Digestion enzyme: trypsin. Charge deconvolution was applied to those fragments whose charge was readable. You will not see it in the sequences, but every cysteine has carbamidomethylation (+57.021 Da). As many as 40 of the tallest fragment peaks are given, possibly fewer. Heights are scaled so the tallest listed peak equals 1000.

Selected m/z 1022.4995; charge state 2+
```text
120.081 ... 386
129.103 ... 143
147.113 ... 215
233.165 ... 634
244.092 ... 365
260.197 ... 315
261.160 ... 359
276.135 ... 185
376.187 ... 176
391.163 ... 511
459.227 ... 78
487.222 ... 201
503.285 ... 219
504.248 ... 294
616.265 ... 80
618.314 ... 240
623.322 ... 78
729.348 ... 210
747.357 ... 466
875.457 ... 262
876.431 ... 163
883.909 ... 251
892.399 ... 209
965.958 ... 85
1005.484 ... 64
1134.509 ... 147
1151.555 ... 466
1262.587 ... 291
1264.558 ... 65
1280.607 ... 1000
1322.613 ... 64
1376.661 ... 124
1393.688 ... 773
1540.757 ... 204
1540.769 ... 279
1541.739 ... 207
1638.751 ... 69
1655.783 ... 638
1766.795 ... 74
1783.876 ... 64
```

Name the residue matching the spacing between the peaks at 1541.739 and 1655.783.
Here the gap is 114.044, a match for asparagine (N) with its residue mass of 114.043.

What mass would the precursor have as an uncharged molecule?
2042.984 Da [(m/z − 1.00728) × 2].

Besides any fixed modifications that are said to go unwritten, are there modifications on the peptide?
No modification to report.

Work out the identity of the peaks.
147.11 y1+; 260.20 y2+; 503.29 y4+; 618.31 y5+; 747.36 y6+; 875.46 y7+; 1151.56 y9+; 1280.61 y10+; 1393.69 y11+; 1540.76 y12+; 965.96 y15++; 261.16 b2+; 504.25 b4+; 1541.74 b12+; 1655.78 b13+; 129.10 y1-H2O+; 729.35 y6-H2O+; 1005.48 y8-NH3+; 1262.59 y10-H2O+; 1376.66 y11-NH3+; 487.22 b4-NH3+; 876.43 b7-NH3+; 1638.75 b13-NH3+; 1766.80 b14-H2O+; 883.91 b14-H2O++; 233.17 a2+; 244.09 int(QD); 276.14 int(FQ); 376.19 int(DFL); 391.16 int(FQD); 120.08 imm F

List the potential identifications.
LFQDFLEEFKEDNELK
Certainty: secure